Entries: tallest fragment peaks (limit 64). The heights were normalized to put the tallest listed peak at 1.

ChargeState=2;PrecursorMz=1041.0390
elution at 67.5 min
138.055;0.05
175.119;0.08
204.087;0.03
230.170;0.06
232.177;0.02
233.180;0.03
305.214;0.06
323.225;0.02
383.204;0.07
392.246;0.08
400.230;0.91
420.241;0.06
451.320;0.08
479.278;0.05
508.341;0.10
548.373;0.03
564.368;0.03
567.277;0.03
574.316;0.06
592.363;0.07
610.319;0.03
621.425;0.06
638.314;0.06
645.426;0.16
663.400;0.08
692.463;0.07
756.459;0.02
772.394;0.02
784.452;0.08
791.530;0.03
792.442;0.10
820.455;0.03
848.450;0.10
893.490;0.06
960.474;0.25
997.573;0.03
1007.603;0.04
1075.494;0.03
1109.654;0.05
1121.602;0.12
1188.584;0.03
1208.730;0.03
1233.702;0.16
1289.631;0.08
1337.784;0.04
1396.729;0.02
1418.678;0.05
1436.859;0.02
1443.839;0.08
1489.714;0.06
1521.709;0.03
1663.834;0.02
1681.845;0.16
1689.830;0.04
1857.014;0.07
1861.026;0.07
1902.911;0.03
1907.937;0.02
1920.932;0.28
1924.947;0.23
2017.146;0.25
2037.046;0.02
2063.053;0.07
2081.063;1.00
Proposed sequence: [TMTpro]-SSLAETLDSTGSLDPQR (confidence 99%)
Calculated mass: 2080.0609 Da | Precursor mass error: +1.2 ppm | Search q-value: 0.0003 | Measured neutral mass: 2080.063 Da | Order not fixed by the main ion series: S9-T10, G11-D14, P15-Q16
Explained peaks:
y_1	175.119
y_3	400.230
y_7	772.394
y_9	960.474
y_10	1075.494
y_11	1188.584
y_12	1289.631
y_13	1418.678
y_14	1489.714
y_16	1689.830
b_1	392.246
b_2	479.278
b_3	592.363
b_4	663.400
b_5	792.442
b_6	893.490
b_8	1121.602
b_14	1681.845
y_3-NH3	383.204
b_14-H2O	1663.834
a_3	564.368
prec	2081.063
whole tag	305.214
Further peaks fit a co-eluting peptide: [TMTpro]-DM[Oxidation]APLPESEVALGK[TMTpro] (2+, m/z 1041.08): y_1 451.320, y_2 508.341, b_2 567.277, y_3 621.425, b_3 638.314, y_4 692.463, y_5 791.530, b_5 848.450, y_7 1007.603, y_9 1233.702, y_11 1443.839

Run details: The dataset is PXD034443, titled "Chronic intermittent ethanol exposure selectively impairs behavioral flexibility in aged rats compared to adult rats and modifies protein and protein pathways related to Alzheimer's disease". The sample derives from Rattus norvegicus. Protease: trypsin. MS used: Q Exactive HF.